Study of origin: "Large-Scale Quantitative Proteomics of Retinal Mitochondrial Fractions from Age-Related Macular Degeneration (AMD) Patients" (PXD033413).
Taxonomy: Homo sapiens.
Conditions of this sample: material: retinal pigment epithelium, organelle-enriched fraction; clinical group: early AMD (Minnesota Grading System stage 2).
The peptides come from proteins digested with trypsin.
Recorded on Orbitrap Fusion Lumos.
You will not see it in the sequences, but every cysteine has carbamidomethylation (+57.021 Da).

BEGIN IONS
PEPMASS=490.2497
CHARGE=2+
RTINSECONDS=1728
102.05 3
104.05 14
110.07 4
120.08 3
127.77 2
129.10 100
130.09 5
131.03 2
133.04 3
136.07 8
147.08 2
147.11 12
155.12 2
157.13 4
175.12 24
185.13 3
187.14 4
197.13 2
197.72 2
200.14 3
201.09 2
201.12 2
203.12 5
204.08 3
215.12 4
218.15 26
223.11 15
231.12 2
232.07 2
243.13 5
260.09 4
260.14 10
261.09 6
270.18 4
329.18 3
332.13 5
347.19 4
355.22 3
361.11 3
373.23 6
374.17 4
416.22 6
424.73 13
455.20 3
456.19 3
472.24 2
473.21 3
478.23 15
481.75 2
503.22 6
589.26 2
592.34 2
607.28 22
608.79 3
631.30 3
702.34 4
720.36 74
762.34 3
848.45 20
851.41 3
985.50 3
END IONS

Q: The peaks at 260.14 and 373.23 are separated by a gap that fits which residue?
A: Between the peaks lies a gap of 113.09, matching leucine or isoleucine (L/I), for which the residue mass is 113.08.

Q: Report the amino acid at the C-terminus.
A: K (lysine).

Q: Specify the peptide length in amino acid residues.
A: The peptide is 8 residues long.

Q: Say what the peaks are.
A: 147.11 is y1, 218.15 is y2, 347.19 is y3, 478.23 is y4, 607.28 is y5, 720.36 is y6, 848.45 is y7, 424.73 is y7++, 260.14 is b2, 373.23 is b3, 762.34 is b6, 129.10 is y1-H2O, 130.09 is y1-NH3, 200.14 is y2-H2O, 201.12 is y2-NH3, 329.18 is y3-H2O, 589.26 is y5-H2O, 702.34 is y6-H2O, 416.22 is y7-NH3++, 355.22 is b3-H2O, 243.13 is int. LE, 261.09 is int. EM, 332.13 is int. MEA, 374.17 is int. LEM, 503.22 is int. LEME, 102.05 is imm. E, 104.05 is imm. M

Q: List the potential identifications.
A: MKLEMEAK
Confidence in the match: 0.99
Alternatives: none found